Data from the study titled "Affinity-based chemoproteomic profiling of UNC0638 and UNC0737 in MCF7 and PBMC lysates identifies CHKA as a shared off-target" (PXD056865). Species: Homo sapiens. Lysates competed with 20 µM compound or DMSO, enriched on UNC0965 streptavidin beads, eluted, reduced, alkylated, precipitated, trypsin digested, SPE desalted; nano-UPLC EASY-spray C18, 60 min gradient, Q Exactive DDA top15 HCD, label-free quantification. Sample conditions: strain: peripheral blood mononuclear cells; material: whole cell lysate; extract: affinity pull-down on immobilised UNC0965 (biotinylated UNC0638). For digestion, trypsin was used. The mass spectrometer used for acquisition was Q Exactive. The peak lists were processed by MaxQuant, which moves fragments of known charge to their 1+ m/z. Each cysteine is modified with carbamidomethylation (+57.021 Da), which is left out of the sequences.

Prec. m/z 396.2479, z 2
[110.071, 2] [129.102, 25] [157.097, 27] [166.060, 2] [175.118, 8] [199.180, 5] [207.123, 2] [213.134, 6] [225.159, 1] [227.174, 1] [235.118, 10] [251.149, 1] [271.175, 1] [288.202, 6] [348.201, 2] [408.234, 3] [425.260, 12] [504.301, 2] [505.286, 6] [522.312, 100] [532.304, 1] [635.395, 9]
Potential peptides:
1. VGIPHIR: confident
Mods: none
Chemical formula: C36H62N12O8
Explained intensity: 93%
From protein: Casein kinase I isoform alpha (CSNK1A1, P48729)
Position in protein: 71-77
Precursor neutral mass: 790.481 Da
Peptide ends: one end was not made by the enzyme
Fragment assignments:
[110.071, 2] [immonium H] [129.102, 25] [a2] [157.097, 27] [b2] [166.060, 2] [?] [175.118, 8] [y1] [199.180, 5] [?] [207.123, 2] [int PH-CO] [213.134, 6] [?] [225.159, 1] [?] [227.174, 1] [?] [235.118, 10] [int PH] [251.149, 1] [int HI] [271.175, 1] [y2-NH3] [288.202, 6] [y2] [348.201, 2] [int IPH] [408.234, 3] [y3-NH3] [425.260, 12] [y3] [504.301, 2] [y4-H2O] [505.286, 6] [y4-NH3] [522.312, 100] [y4] [532.304, 1] [?] [635.395, 9] [y5]